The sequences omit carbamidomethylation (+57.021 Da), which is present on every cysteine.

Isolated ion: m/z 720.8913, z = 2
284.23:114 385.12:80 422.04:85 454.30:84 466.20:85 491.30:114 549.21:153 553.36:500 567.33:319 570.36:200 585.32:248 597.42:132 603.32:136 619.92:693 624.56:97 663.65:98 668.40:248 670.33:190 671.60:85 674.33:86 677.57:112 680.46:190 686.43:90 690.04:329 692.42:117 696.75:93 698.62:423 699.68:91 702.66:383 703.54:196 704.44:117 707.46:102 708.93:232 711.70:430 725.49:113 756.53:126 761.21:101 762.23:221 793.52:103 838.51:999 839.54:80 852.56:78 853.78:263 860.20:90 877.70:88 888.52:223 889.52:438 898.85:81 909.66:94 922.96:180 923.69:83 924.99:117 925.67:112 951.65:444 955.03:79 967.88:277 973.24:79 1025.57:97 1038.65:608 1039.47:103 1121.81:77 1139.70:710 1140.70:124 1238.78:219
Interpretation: TTVTSLIGDMFKK
Chance of being right: 0.99
Calculated mass: 1439.7694 Da | Bond coverage: 8 of 12 | Source protein: UDP-N-acetylmuramoylalanine--D-glutamate ligase (murD, A6QG83) | Taxon: Staphylococcus aureus
Labelled peaks:
y4	553.36
y5	668.40
y6	725.49
y7	838.51
y8	951.65
y9	1038.65
y10	1139.70
y10(2+)	570.36
y11	1238.78
y11(2+)	619.92
b6	603.32
b9	888.52
y6-18	707.46
y10-18	1121.81
b3-18	284.23
b6-18	585.32
prec-18(2+)	711.70
y7 isotope	839.54
y9 isotope	1039.47
y10 isotope	1140.70

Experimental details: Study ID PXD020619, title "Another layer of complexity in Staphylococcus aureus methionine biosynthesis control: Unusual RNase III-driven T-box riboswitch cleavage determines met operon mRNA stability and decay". The sample analysed here came from Staphylococcus aureus subsp. aureus str. Newman. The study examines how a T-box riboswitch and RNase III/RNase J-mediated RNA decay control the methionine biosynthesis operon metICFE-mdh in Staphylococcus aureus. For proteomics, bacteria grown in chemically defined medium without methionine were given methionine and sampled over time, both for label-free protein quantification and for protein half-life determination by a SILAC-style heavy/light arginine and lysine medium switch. The proteins underwent trypsin digestion. The fragments were produced by CID. Fragments were measured at unit resolution, so match them within 0.5 m/z.